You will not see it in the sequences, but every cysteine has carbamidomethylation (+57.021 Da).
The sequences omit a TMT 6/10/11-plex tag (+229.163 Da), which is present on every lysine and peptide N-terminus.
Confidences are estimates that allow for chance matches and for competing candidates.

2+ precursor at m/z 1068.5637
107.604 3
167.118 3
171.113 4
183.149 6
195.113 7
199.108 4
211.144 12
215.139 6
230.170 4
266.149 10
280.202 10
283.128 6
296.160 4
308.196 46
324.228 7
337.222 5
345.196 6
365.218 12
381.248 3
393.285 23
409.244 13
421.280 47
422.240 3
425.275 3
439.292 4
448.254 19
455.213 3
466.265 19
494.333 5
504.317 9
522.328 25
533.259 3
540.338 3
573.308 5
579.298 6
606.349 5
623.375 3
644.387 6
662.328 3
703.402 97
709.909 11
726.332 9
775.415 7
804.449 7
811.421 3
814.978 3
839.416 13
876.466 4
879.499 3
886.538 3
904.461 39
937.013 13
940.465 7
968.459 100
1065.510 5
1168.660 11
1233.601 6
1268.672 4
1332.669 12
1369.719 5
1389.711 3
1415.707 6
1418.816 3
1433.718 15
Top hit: DSFM[Oxidation]LEPPAVTPPLITY [near certain]
Modifications: oxidation on M4 | Formula: C97[13C]4H155N18[15N]O29S | Monoisotopic mass: 2135.1063 Da | Error: +3.0 ppm | Matched intensity: 80% | Bonds covered: 11 of 16 | Organism: Oceanidesulfovibrio marinus | Cleavage: one end was not made by the enzyme | Stretches of unproven order: S2-F3, P8-A9, P13-I15, T16-Y17
Labelled peaks: int. PP-28 167.118, int. AV 171.113, int. PL-28 183.149, int. PP 195.113, int. TP 199.108, int. PL 211.144, int. IT 215.139, intact tag 230.170, int. PPA 266.149, y2 283.128, int. TPP 296.160, int. PPL 308.196, int. PLI 324.228, b1 345.196, int. PPAV 365.218, int. TPPL 409.244, int. PPLI 421.280, int. PLIT 425.275, int. PPAVT 466.265, int. PPLIT 522.328, b3 579.298, y5 606.349, y6 703.402, b4 726.332, b5-64 775.415, y7 804.449, a5 811.421, b5 839.416, b6-64 904.461, a6 940.465, b6 968.459, b7 1065.510, y11 1168.660, b9 1233.601, b10-64 1268.672, b10 1332.669, b11-64 1369.719, b11-18 1415.707, b11 1433.718

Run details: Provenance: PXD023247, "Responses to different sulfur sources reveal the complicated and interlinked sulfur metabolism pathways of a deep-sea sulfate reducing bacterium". Organism of origin: Oceanidesulfovibrio marinus. The sample: run type: fraction series; strain: CS1; material: cells. The proteins were cleaved with trypsin. Run on Q Exactive Plus, fragmented with HCD.